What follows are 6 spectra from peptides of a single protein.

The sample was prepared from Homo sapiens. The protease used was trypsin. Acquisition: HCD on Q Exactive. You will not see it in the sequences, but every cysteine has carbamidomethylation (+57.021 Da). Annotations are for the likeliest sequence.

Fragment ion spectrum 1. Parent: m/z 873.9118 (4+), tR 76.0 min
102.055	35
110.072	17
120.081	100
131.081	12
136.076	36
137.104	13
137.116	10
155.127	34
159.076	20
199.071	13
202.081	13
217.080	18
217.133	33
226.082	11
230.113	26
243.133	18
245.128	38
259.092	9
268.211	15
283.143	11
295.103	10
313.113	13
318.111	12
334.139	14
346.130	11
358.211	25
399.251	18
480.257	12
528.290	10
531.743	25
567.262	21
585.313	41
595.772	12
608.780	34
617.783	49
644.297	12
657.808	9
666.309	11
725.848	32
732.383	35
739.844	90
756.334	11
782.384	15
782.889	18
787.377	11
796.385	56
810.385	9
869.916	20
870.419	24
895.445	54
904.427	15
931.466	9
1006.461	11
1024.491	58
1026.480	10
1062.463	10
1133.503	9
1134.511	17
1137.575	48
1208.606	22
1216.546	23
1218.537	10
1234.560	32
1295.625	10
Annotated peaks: 155.127 (y1+ +K[+8.0142]); 268.211 (y2+ +L); 399.251 (y3+ +M); 528.290 (y4+ +E); 585.313 (y5+ +G); 732.383 (y6+ +F); 895.445 (y7+ +Y); 1024.491 (y8+ +E); 1137.575 (y9+ +L); 1208.606 (y10+ +A); 1295.625 (y11+ +S); 159.076 (b2+ +SA); 230.113 (b3+ +A); 480.257 (b5+ +LH); 810.385 (b8+ +GLC); 1062.463 (b10+ +HD); 531.743 (b10++); 1133.503 (b11+ +A); 567.262 (b11++); 1234.560 (b12+ +T); 617.783 (b12++); 666.309 (b13++ +P); 739.844 (b14++ +F); 796.385 (b15++ +I); 869.916 (b16++ +F); 137.116 (y1-H2O+); 1216.546 (b12-H2O+); 608.780 (b12-H2O++); 787.377 (b15-H2O++); 904.427 (b17-H2O++); 1134.511 (b21-NH3++); 131.081 (a2+); 199.071 (int. SE-H2O); 202.081 (int. NS); 217.080 (int. SE); 217.133 (int. PF-CO); 243.133 (int. LE); 245.128 (int. PF); 259.092 (int. EE); 318.111 (int. GEM); 334.139 (int. FGE); 358.211 (int. PFI); 102.055 (E immonium); 110.072 (H immonium); 120.081 (F immonium); 136.076 (Y immonium); 870.419 (b16++ 13C)
Candidate peptides:
1. SAALHGLCHDATPFIFSEENSALEYFGEMLK[+8.0142] (confident)

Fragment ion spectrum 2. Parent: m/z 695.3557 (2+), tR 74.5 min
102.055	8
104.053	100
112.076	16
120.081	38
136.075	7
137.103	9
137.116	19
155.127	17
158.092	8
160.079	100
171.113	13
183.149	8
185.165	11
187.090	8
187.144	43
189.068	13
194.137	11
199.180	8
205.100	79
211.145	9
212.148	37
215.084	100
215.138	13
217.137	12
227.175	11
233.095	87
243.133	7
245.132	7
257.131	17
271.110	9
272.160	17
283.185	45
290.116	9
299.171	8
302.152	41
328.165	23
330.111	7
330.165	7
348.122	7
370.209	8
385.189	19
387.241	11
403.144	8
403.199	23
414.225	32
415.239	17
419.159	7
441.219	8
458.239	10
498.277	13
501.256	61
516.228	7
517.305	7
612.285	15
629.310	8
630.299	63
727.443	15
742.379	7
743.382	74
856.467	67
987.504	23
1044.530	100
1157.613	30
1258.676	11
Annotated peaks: 155.127 (y1+ +K[+8.0142]); 212.148 (y2+ +G); 283.185 (y3+ +A); 414.225 (y4+ +M); 501.256 (y5+ +S); 630.299 (y6+ +E); 743.382 (y7+ +I); 856.467 (y8+ +L); 987.504 (y9+ +M); 1044.530 (y10+ +G); 1157.613 (y11+ +I); 233.095 (b2+ +MT); 403.199 (b4+ +IG); 137.116 (y1-H2O+); 194.137 (y2-H2O+); 612.285 (y6-H2O+); 215.084 (b2-H2O+); 328.165 (b3-H2O+); 385.189 (b4-H2O+); 516.228 (b5-H2O+); 629.310 (b6-H2O+); 205.100 (a2+); 171.113 (int. IG); 187.144 (int. TI-CO); 189.068 (int. GM); 199.180 (int. LI-CO); 215.138 (int. TI); 217.137 (int. ML-CO); 227.175 (int. LI); 243.133 (int. IE); 245.132 (int. ML); 272.160 (int. TIG); 290.116 (int. SMA); 302.152 (int. IGM); 330.111 (int. ESM-H2O); 330.165 (int. IES); 348.122 (int. ESM); 415.239 (int. IGML); 419.159 (int. ESMA); 102.055 (E immonium); 104.053 (M immonium)
Candidate peptides:
1. MTIGMLIESMAGK[+8.0142] (confident)

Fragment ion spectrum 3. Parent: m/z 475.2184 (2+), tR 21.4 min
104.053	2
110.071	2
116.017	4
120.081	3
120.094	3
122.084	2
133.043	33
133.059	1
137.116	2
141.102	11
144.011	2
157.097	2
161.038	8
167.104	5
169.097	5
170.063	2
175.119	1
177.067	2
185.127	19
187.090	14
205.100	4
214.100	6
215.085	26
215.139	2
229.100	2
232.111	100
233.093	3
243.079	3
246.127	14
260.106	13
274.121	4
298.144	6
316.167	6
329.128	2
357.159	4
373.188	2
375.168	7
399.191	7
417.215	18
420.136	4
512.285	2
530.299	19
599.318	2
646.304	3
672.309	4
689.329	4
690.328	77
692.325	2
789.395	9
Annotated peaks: 185.127 (y1+ +R[+10.0083]); 316.167 (y2+ +M); 417.215 (y3+ +T); 530.299 (y4+ +I); 690.328 (y5+ +C); 789.395 (y6+ +V); 260.106 (b2+ +CV); 420.136 (b3+ +C); 512.285 (y4-H2O+); 133.043 (a1+); 232.111 (a2+); 205.100 (int. TM-CO); 215.085 (int. TM-H2O); 215.139 (int. IT); 233.093 (int. TM); 246.127 (int. CI-CO); 274.121 (int. CI); 357.159 (int. CIT-H2O); 373.188 (int. VCI); 375.168 (int. CIT); 104.053 (M immonium)
Candidate peptides:
1. CVCITMR[+10.0083] (confident)

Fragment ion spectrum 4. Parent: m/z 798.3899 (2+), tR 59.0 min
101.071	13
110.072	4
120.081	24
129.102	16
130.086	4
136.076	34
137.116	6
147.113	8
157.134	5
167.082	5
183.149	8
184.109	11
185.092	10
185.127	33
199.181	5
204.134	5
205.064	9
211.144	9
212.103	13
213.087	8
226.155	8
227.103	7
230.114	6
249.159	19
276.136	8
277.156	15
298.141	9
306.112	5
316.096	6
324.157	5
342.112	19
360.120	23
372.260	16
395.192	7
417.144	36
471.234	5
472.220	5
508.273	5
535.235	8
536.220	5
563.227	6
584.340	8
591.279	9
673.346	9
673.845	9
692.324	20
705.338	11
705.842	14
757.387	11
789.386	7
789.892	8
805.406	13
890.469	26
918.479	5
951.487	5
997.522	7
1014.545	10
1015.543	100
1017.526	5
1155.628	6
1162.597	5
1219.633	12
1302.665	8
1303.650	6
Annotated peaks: 185.127 (y1+ +R[+10.0083]); 591.279 (y4+ +YQD); 692.324 (y5+ +T); 805.406 (y6+ +L); 918.479 (y7+ +L); 1015.543 (y8+ +P); 508.273 (y8++); 1162.597 (y9+ +F); 1219.633 (y10+ +G); 230.114 (b2+ +QT); 997.522 (y8-H2O+); 1302.665 (y11-CH4SO+); 212.103 (b2-H2O+); 213.087 (b2-NH3+); 360.120 (b3-NH3+); 417.144 (b4-NH3+); 563.227 (b5-H2O+); 101.071 (a1+); 789.386 (parent-H2O++); 183.149 (int. PL-CO); 205.064 (int. M[+15.9949]G); 211.144 (int. PL); 306.112 (int. TM[+15.9949]G); 120.081 (F immonium); 136.076 (Y immonium); 789.892 (parent-H2O++ 13C)
Candidate peptides:
1. QTM[+15.9949]GFPLLTYQDR[+10.0083] (confident)

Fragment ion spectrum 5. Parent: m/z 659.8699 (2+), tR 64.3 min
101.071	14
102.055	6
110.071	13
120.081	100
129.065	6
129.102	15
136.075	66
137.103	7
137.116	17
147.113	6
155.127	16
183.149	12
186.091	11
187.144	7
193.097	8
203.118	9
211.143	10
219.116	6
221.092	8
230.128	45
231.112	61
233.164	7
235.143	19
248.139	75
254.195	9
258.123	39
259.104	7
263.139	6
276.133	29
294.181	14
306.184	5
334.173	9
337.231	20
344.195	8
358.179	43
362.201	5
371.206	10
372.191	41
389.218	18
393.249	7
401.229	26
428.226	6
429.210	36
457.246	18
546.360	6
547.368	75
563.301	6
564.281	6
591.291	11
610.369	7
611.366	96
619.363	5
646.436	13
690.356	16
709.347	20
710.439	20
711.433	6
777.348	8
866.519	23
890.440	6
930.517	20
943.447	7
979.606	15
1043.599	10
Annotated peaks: 155.127 (y1+ +K[+8.0142]); 254.195 (y2+ +V); 401.229 (y3+ +M[+15.9949]); 611.366 (y5+ +PI); 306.184 (y5++); 710.439 (y6+ +V); 930.517 (y8+ +GY); 1043.599 (y9+ +L); 276.133 (b2+ +QF); 389.218 (b3+ +L); 137.116 (y1-H2O+); 337.231 (y3-CH4SO+); 547.368 (y5-CH4SO+); 646.436 (y6-CH4SO+); 866.519 (y8-CH4SO+); 457.246 (y8-NH3++); 979.606 (y9-CH4SO+); 258.123 (b2-H2O+); 259.104 (b2-NH3+); 371.206 (b3-H2O+); 372.191 (b3-NH3+); 428.226 (b4-H2O+); 429.210 (b4-NH3+); 591.291 (b5-H2O+); 690.356 (b6-H2O+); 101.071 (a1+); 248.139 (a2+); 183.149 (int. PI-CO); 193.097 (int. GY-CO); 211.143 (int. PI); 221.092 (int. GY); 235.143 (int. YV-CO); 263.139 (int. YV); 334.173 (int. LGY); 358.179 (int. PIM[+15.9949]); 120.081 (F immonium); 136.075 (Y immonium)
Candidate peptides:
1. QFLGYVPIM[+15.9949]VK[+8.0142] (confident)

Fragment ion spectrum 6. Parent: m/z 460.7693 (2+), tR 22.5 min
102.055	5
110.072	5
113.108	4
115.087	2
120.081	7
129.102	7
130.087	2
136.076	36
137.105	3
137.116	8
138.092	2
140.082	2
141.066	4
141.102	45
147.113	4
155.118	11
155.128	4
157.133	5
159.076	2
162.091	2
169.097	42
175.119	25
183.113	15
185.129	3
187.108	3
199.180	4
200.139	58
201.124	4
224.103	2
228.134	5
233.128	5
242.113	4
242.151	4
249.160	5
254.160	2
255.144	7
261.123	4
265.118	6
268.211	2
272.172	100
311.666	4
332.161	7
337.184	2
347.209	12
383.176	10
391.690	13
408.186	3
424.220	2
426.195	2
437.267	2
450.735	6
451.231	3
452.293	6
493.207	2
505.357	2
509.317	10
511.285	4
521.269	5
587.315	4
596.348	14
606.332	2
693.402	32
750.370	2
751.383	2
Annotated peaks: 155.128 (y1+ +K[+8.0142]); 268.211 (y2+ +L); 452.293 (y4+ +PS); 509.317 (y5+ +G); 596.348 (y6+ +S); 693.402 (y7+ +P); 347.209 (y7++); 228.134 (b2+ +NL); 137.116 (y1-H2O+); 451.231 (b5-H2O+); 200.139 (a2+); 224.103 (int. PSG-H2O); 242.113 (int. PSG); 426.195 (int. PSGPS)
Candidate peptides:
1. NLPSGPSLK[+8.0142] (confident)

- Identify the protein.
  DNA-directed RNA polymerase I subunit RPA2 (POLR1B, Q9H9Y6).

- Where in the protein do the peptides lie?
  NLPSGPSLK (9-17), QFLGYVPIMVK (132-142), QTMGFPLLTYQDR (694-706), CVCITMR (866-872), MTIGMLIESMAGK (924-936), SAALHGLCHDATPFIFSEENSALEYFGEMLK (937-967).

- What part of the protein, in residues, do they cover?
  In residues: 84 of 1135, or 7%.